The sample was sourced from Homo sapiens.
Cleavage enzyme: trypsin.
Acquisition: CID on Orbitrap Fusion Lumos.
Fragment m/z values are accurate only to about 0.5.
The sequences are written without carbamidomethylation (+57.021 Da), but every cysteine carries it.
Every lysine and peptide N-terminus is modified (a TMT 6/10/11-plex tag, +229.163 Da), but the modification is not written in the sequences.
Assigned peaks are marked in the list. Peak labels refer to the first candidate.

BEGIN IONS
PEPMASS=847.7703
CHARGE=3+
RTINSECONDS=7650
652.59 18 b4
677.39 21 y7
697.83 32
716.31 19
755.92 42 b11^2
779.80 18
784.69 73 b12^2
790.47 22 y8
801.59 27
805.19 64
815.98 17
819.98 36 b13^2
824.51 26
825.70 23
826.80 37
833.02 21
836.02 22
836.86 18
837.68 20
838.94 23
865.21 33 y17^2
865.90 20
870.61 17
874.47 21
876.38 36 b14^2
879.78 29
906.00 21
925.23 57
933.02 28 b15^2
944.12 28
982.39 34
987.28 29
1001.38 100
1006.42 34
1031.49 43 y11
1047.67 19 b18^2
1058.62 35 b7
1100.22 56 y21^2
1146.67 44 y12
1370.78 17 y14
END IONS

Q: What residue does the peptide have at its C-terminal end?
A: Arginine (R).

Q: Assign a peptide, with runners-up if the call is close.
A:
* LPVICMDISHDGALIATGSADR (confidence 0.99)

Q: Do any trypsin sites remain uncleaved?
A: Count: 0.

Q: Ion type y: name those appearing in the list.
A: y7, y8, y11, y12, y14, y17 and y21.